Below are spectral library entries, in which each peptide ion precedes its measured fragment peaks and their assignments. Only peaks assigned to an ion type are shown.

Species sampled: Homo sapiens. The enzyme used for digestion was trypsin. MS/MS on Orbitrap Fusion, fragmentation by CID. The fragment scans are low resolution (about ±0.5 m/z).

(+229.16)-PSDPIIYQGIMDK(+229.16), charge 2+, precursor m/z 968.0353
376.17 130 y1
529.19 569 b3
622.35 44 y3
739.33 74 b5
792.32 50 y5
852.45 87 b6
902.36 37 y6-H2O
903.39 56 y6-NH3
920.45 32 y6
1015.49 49 b7
1083.48 167 y7
1143.54 54 b8
1196.60 74 y8
1313.58 33 b10
1406.71 999 y10
1407.78 174 y10 isotope
1559.73 221 b12
1560.75 44 b12 isotope
Reliability: 0.99

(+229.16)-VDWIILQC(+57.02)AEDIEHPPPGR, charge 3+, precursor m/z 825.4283
426.11 137 y4
505.26 133 y5-H2O
523.24 999 y5
524.28 108 y5 isotope
660.24 161 y6
689.11 104 y12++
743.35 154 b4
856.44 292 b5
857.52 117 b5 isotope
976.51 853 b14++
1016.16 120 y17++ or b15-H2O++
1025.28 191 b15++
1150.78 152 b18++
1572.66 115 b11
1814.76 130 b13
1815.76 102 b13 isotope
Reliability: 0.99